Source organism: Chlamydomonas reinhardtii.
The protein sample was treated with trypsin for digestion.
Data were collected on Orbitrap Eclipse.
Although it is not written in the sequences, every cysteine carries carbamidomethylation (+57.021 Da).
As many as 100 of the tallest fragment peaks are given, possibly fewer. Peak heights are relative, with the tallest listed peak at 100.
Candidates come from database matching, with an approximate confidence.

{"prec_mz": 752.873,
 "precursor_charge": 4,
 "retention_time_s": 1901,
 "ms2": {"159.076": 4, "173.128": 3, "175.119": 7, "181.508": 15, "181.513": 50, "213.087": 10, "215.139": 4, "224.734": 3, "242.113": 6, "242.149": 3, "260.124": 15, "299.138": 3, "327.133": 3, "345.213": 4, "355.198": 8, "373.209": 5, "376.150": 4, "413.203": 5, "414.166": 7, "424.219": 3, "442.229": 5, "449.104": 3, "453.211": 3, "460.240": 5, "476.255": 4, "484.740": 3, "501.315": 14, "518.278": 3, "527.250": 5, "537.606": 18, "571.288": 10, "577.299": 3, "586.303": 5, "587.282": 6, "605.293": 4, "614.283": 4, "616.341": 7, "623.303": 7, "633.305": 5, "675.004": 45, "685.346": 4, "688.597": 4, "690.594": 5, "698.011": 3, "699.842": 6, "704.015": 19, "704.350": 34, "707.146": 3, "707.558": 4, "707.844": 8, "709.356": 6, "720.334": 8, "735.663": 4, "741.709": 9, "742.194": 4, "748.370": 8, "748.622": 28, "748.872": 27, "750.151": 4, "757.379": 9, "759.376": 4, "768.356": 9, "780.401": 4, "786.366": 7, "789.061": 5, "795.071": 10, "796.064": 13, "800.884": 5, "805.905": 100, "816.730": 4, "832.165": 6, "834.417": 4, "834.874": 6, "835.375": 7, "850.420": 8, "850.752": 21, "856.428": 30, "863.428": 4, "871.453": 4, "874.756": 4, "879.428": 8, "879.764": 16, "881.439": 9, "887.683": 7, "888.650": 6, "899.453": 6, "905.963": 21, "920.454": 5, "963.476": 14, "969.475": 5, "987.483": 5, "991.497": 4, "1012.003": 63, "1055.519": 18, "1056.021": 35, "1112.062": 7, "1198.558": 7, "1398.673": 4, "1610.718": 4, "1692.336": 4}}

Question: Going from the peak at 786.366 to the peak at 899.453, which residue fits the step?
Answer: Measured gap 113.087 versus residue mass 113.084: a match to leucine or isoleucine (L/I).

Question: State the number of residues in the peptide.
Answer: Length: 27 residues.

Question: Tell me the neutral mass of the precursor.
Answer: It comes to 3007.463 Da, via (m/z − 1.00728) × 4.

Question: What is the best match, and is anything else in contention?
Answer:
#1 TGTLSYYLSPDVTPVNEFRHDDGGIVR: 99%

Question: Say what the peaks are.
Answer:
b2+: 159.076
y1+: 175.119
int(PD): 213.087
int(TL): 215.139
b3-H2O+: 242.113
b3+: 260.124
int(YY-CO): 299.138
int(YY): 327.133
a4+: 345.213
b4-H2O+: 355.198
b4+: 373.209
int(LSPD): 413.203
int(SYY): 414.166
b5-H2O+: 442.229
b5+: 460.240
y5+: 501.315
int(LSYY): 527.250
y14+++: 537.606
y15+++: 571.288
y10-H2O++: 577.299
y10++: 586.303
int(PVNEF): 587.282
b6-H2O+: 605.293
y6+: 616.341
b6+: 623.303
y18+++: 675.004
y19+++: 704.015
y19+++ isotope: 704.350
y12++: 707.844
y20+++: 741.709
prec-H2O++++: 748.370
prec-NH3++++: 748.622
y13-NH3++: 748.872
y13++: 757.379
b7-H2O+: 768.356
b7+: 786.366
y21+++: 796.064
y14++: 805.905
y22+++: 850.420
y22+++ isotope: 850.752
y15++: 856.428
a8+: 871.453
y23+++: 879.428
y23+++ isotope: 879.764
b8-H2O+: 881.439
b8+: 899.453
y16++: 905.963
y17++: 963.476
y18++: 1012.003
y19++: 1055.519
y19++ isotope: 1056.021
y20++: 1112.062
b11+: 1198.558
b13+: 1398.673